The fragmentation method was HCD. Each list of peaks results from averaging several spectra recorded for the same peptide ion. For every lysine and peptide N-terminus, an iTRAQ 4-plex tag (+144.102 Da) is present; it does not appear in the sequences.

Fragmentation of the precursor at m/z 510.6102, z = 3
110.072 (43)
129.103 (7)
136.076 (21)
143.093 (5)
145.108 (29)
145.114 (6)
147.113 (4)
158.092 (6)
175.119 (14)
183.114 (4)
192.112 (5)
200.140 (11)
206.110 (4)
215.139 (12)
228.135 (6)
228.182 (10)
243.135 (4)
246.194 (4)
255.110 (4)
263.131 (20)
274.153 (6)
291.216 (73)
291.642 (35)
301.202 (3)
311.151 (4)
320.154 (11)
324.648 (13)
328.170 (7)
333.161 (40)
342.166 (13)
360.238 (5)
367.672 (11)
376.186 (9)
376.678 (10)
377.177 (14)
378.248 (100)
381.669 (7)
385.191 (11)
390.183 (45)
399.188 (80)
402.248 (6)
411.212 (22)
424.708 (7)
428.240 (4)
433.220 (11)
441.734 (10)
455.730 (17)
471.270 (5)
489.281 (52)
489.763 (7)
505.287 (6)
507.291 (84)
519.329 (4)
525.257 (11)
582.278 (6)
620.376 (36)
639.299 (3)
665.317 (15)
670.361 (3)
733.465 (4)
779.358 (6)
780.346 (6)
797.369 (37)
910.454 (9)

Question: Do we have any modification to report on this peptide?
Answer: No.

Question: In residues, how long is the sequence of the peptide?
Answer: The peptide has 11 residues.

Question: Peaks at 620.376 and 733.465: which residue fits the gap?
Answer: The two peaks differ by 113.089; this matches leucine or isoleucine (L/I), residue mass 113.084.

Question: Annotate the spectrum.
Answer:
  291.216 y1
  378.248 y2
  507.291 y3
  620.376 y4
  733.465 y5
  274.153 b1
  411.212 b2
  206.110 b2++
  525.257 b3
  263.131 b3++
  582.278 b4
  291.642 b4++
  342.166 b5++
  797.369 b6
  399.188 b6++
  910.454 b7
  455.730 b7++
  360.238 y2-H2O
  489.281 y3-H2O
  665.317 b5-H2O
  333.161 b5-H2O++
  779.358 b6-H2O
  780.346 b6-NH3
  390.183 b6-H2O++
  200.140 internal NL-CO
  215.139 internal IE-CO
  228.135 internal NL
  243.135 internal IE
  110.072 immonium H
  145.108 cleaved tag

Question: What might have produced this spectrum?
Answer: EHNGTNLIESK
Certainty: secure, 99%

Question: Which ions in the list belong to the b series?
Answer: b1, b2, b3, b4, b5, b6 and b7.

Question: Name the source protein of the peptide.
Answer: Serine-repeat antigen protein 5 (SERA5, Q9TY95), residues 316 to 326.